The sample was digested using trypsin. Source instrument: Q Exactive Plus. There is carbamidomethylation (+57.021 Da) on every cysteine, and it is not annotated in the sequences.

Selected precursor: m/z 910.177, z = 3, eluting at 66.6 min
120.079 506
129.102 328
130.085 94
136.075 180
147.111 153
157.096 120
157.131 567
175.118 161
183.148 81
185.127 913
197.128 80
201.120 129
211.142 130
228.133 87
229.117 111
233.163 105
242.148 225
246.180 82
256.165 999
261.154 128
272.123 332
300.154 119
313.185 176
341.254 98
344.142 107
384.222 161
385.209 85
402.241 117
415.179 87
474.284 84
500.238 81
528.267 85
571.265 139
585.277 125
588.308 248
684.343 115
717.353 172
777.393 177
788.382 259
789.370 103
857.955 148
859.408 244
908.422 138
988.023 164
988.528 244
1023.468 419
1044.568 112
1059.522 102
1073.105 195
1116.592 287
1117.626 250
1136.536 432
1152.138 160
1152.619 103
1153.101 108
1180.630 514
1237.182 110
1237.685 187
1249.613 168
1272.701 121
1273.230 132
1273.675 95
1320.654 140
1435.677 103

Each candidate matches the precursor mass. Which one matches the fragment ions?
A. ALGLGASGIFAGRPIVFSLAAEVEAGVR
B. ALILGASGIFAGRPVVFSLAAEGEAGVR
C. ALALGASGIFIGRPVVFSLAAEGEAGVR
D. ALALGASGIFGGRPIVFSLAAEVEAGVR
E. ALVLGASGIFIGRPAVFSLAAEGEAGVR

C. Ion types: b and y; matched: 5 for A, 8 for B, 16 for C, 12 for D and 7 for E.

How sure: very high
Labelled peaks: 120.08 is imm. F, 129.10 is int GV-CO, 157.10 is int GV, 157.13 is a2, 175.12 is y1, 185.13 is b2, 197.13 is int PV, 201.12 is int SL, 228.13 is int AGV, 242.15 is int ALG, 256.17 is b3, 272.12 is int AAE, 313.19 is int ALGA, 385.21 is int LAAE, 402.24 is y4, 588.31 is y6, 717.35 is y7, 788.38 is y8, 857.96 is y17(2+), 859.41 is y9, 988.02 is y19(2+), 988.53 is y19(2+)+i, 1044.57 is y20(2+), 1059.52 is y11, 1073.11 is y21(2+), 1116.59 is y22(2+), 1152.14 is y23(2+), 1180.63 is y24(2+), 1237.18 is y25(2+), 1237.69 is y25(2+)+i, 1272.70 is y26(2+)